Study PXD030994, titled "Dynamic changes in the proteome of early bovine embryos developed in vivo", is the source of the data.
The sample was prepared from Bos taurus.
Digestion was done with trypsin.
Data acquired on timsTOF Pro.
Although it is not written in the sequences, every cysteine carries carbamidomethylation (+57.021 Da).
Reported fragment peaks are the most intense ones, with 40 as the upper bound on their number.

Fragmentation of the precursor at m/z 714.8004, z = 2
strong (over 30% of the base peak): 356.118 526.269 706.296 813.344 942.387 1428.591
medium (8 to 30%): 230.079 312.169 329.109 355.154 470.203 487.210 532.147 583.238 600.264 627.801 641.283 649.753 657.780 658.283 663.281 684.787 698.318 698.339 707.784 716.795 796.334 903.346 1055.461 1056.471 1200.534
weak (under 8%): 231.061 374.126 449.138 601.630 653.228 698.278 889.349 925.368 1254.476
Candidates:
1. NDGSLEDGDDVHR (confidence 99%)
Chemical formula: C55H85N19O26
Monoisotopic mass: 1427.5913 Da
Mass error: -3.5 ppm
Share of listed intensity explained: 64%
Backbone bonds with an ion: 8 of 12
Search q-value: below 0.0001
Protein match: Serine incorporator 1 (SERINC1, Q3MHV9)
Residues: 361-373
Measured neutral mass: 1427.586 Da
Stretches of unproven order: G3-S4, G8-D9, D10-H12
Annotated peaks: b2 (230.079), internal DD (231.061), b4-H2O (356.118), b4 (374.126), b5 (487.210), y4 (526.269), y11²⁺ (600.264), y12²⁺ (657.780), y6 (698.318), prec-NH3²⁺ (706.296), y7 (813.344), y8-NH3 (925.368), y8 (942.387), y9 (1055.461), b12 (1254.476), prec (1428.591)